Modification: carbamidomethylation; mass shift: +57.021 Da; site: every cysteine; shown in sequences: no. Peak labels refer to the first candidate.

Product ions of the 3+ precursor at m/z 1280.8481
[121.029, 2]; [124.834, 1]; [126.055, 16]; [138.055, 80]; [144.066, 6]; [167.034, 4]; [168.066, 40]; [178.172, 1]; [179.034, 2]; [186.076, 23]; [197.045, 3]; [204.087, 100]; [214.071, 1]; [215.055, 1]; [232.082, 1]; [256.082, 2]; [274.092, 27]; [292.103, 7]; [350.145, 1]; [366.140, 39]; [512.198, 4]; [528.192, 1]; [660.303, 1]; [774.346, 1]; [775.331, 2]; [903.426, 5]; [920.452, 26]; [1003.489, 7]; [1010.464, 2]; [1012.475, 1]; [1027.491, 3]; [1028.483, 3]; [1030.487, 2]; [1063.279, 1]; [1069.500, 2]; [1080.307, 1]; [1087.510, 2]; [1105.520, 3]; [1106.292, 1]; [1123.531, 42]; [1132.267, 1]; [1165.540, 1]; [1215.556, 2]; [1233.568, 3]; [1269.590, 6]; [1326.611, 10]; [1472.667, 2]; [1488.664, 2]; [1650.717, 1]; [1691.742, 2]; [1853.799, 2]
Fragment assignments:
660.303,b6
774.346,b7
138.055,HexNAc fragment oxonium
144.066,HexNAc fragment oxonium
168.066,HexNAc-2H2O oxonium
186.076,HexNAc-H2O oxonium
204.087,HexNAc oxonium
274.092,NeuAc-H2O oxonium
292.103,NeuAc oxonium
366.140,HexHexNAc oxonium
512.198,HexHexNAcFuc oxonium
528.192,Hex2HexNAc oxonium
920.452,Y0
1123.531,Y1
1269.590,Y1+Fuc
1326.611,Y2
1472.667,Y2+Fuc
1488.664,Y3
1650.717,Y4
Match: LSVECANK carrying about 2920 Da of N-glycan of unsettled composition
Estimated confidence: 0.90

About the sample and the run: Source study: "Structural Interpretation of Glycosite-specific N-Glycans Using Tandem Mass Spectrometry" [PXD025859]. Sample conditions: organism: Mus musculus; material: brain; treatment: untreated; extract: C18 desalting, MAX then HILIC glycopeptide enrichment. Digestion protease: trypsin. Recorded with HCD fragmentation (instrument: Orbitrap Fusion Lumos).